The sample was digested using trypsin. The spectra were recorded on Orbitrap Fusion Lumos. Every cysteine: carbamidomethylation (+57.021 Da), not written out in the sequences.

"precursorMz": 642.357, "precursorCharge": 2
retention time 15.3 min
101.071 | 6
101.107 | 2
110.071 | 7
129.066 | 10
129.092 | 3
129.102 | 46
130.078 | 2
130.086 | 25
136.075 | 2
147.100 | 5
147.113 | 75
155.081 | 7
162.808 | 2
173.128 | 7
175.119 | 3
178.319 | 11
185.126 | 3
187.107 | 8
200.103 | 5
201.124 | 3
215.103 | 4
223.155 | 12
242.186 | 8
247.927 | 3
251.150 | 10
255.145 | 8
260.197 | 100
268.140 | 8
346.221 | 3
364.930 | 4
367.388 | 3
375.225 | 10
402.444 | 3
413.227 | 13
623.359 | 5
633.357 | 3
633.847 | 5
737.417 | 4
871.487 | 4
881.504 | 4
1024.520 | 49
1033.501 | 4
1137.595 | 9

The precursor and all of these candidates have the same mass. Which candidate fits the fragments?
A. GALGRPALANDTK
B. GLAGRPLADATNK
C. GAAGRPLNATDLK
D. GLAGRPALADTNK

C - GAAGRPLNATDLK. Matched b and y ions stand at 4 for A, 2 for B, 11 for C and 3 for D.

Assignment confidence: near certain
What each peak is: a2 (101.071), K immonium (101.107), b2 (129.066), y1-H2O (129.102), y1-NH3 (130.086), y1 (147.113), b3 (200.103), y2-H2O (242.186), y2 (260.197), y3 (375.225), b5 (413.227), b7 (623.359), prec-H2O^2 (633.357), prec-NH3^2 (633.847), b8 (737.417), y8 (871.487), b11 (1024.520), b12 (1137.595)